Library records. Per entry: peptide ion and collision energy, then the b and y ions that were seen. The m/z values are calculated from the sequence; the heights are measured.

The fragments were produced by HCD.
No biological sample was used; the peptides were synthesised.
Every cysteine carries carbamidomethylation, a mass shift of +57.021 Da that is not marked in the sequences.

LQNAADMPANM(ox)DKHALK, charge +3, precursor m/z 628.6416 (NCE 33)
1) 147.113 / 22% y1
2) 242.150 / 89% b2
3) 260.197 / 16% y2
4) 331.234 / 19% y3
5) 356.193 / 20% b3
6) 468.293 / 20% y4
7) 486.750 / 6% y8++
8) 522.269 / 9% y9++
9) 570.795 / 100% y10++
10) 596.388 / 19% y5
11) 636.315 / 46% y11++
12) 693.829 / 26% y12++
13) 711.415 / 10% y6
14) 729.347 / 37% y13++
15) 764.866 / 23% y14++
16) 777.345 / 10% b14++
17) 821.887 / 48% y15++
18) 841.387 / 7% b8
19) 858.450 / 5% y7
20) 972.493 / 13% y8
21) 1043.530 / 11% y9
22) 1140.583 / 70% y10
23) 1271.624 / 7% y11
24) 1386.650 / 9% y12

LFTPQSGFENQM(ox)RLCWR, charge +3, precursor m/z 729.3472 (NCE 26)
1) 175.119 / 3% y1
2) 261.160 / 30% b2
3) 362.207 / 17% b3
4) 590.279 / 3% y8++
5) 756.845 / 10% y11++
6) 800.361 / 22% y12++
7) 864.391 / 12% y13++
8) 912.917 / 100% y14++
9) 913.422 / 90% b15++
10) 963.441 / 45% y15++
11) 1036.975 / 4% y16++

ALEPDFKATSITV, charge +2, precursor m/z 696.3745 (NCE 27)
1) 118.086 / 9% y1
2) 185.128 / 100% b2
3) 219.134 / 91% y2
4) 314.171 / 37% b3
5) 332.218 / 2% y3
6) 419.250 / 2% y4
7) 539.793 / 46% y10++
8) 604.314 / 3% y11++
9) 637.835 / 6% b12++
10) 673.319 / 5% b6
11) 719.430 / 4% y7
12) 801.414 / 1% b7
13) 866.498 / 8% y8
14) 872.451 / 2% b8
15) 973.499 / 4% b9
16) 981.525 / 3% y9
17) 1060.531 / 14% b10
18) 1078.578 / 78% y10
19) 1173.615 / 16% b11
20) 1207.620 / 6% y11
21) 1274.663 / 2% b12

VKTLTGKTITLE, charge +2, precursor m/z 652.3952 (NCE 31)
1) 148.060 / 43% y1
2) 228.171 / 100% b2
3) 261.145 / 41% y2
4) 329.218 / 31% b3
5) 362.192 / 12% y3
6) 415.261 / 2% b8++
7) 442.302 / 13% b4
8) 471.803 / 3% b9++
9) 475.276 / 2% y4
10) 522.327 / 16% b10++
11) 543.350 / 14% b5
12) 576.324 / 3% y5
13) 578.869 / 24% b11++
14) 600.372 / 4% b6
15) 602.861 / 42% y11++
16) 704.419 / 6% y6
17) 728.466 / 8% b7
18) 761.440 / 28% y7
19) 829.514 / 8% b8
20) 862.488 / 42% y8
21) 942.598 / 17% b9
22) 975.572 / 27% y9
23) 1043.646 / 18% b10
24) 1076.620 / 65% y10
25) 1156.730 / 4% b11

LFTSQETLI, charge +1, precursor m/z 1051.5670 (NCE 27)
1) 261.160 / 42% b2
2) 362.207 / 47% b3
3) 577.298 / 46% b5
4) 603.335 / 17% y5
5) 706.341 / 100% b6
6) 807.388 / 88% b7
7) 920.472 / 80% b8

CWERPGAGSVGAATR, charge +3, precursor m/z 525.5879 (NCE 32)
1) 159.092 / 4% immonium W
2) 175.119 / 9% y1
3) 276.167 / 4% y2
4) 287.669 / 3% y6++
5) 316.634 / 2% b4++
6) 347.117 / 8% b2
7) 347.204 / 13% y3
8) 418.241 / 11% y4
9) 429.190 / 3% b7++
10) 457.701 / 5% b8++
11) 472.251 / 6% y11++
12) 475.262 / 100% y5
13) 501.217 / 11% b9++
14) 550.302 / 14% y12++
15) 574.331 / 16% y6
16) 614.823 / 84% y13++
17) 632.261 / 5% b4
18) 661.363 / 7% y7
19) 707.863 / 38% y14++
20) 718.384 / 9% y8
21) 786.335 / 3% b6
22) 789.421 / 1% y9
23) 846.443 / 3% y10
24) 857.372 / 4% b7
25) 914.394 / 7% b8
26) 943.496 / 9% y11
27) 1001.426 / 17% b9

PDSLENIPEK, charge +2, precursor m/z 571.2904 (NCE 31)
1) 147.113 / 19% y1
2) 213.087 / 38% b2
3) 276.155 / 6% y2
4) 300.119 / 21% b3
5) 373.208 / 100% y3
6) 413.203 / 6% b4
7) 486.292 / 6% y4
8) 542.246 / 7% b5
9) 600.335 / 12% y5
10) 656.289 / 13% b6
11) 729.378 / 21% y6
12) 769.373 / 12% b7
13) 842.462 / 9% y7
14) 929.494 / 36% y8
15) 995.468 / 1% b9
16) 1044.521 / 36% y9

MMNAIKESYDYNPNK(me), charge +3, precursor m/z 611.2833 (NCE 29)
1) 161.128 / 5% y1
2) 263.088 / 24% b2
3) 372.224 / 56% y3
4) 377.131 / 19% b3
5) 486.267 / 24% y4
6) 561.252 / 5% b5
7) 636.299 / 40% y10++
8) 649.330 / 48% y5
9) 692.841 / 25% y11++
10) 728.359 / 22% y12++
11) 764.357 / 39% y6
12) 785.381 / 100% y13++
13) 818.390 / 6% b7
14) 850.901 / 43% y14++
15) 927.421 / 23% y7
16) 1014.453 / 31% y8
17) 1143.495 / 46% y9
18) 1271.590 / 28% y10